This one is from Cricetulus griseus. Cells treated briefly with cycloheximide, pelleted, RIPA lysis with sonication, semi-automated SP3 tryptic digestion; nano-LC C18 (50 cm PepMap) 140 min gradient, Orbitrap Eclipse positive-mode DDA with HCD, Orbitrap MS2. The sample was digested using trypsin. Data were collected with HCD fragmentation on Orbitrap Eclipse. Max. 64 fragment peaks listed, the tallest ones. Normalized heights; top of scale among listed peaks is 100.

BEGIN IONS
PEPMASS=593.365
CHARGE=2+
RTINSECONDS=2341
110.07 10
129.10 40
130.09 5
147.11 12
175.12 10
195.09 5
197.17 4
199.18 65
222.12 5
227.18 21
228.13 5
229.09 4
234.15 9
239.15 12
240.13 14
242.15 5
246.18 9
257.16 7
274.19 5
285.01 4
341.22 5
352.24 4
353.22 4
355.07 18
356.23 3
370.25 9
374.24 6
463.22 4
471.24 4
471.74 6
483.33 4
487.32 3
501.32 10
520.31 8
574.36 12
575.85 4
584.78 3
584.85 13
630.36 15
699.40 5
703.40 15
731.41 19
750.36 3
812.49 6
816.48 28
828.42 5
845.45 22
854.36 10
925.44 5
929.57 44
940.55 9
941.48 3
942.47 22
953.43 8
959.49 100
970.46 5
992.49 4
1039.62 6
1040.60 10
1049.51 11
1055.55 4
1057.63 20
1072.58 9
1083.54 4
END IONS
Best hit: KQILESIQVK
How sure: 99%
Monoisotopic mass: 1184.7129 Da; Intensity explained: 41%; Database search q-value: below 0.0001; Measured neutral mass: 1184.715 Da; Order taken from the database: none
Fragment assignments:
147.11 y1
246.18 y2
374.24 y3
487.32 y4
574.36 y5
703.40 y6
816.48 y7
929.57 y8
1057.63 y9
257.16 b2
370.25 b3
483.33 b4
699.40 b6
812.49 b7
940.55 b8
1039.62 b9
520.31 b9 2+
129.10 y1-H2O
130.09 y1-NH3
356.23 y3-H2O
1040.60 y9-NH3
239.15 b2-H2O
240.13 b2-NH3
352.24 b3-H2O
353.22 b3-NH3
584.85 prec-NH3 2+
Probable second peptide in the scan: IINNTENLVR [z=2] - y1 175.12, b2 227.18, y2 274.19, b3 341.22, y4 501.32, y5 630.36, y6 731.41, y7 845.45, y8 959.49, y9 1072.58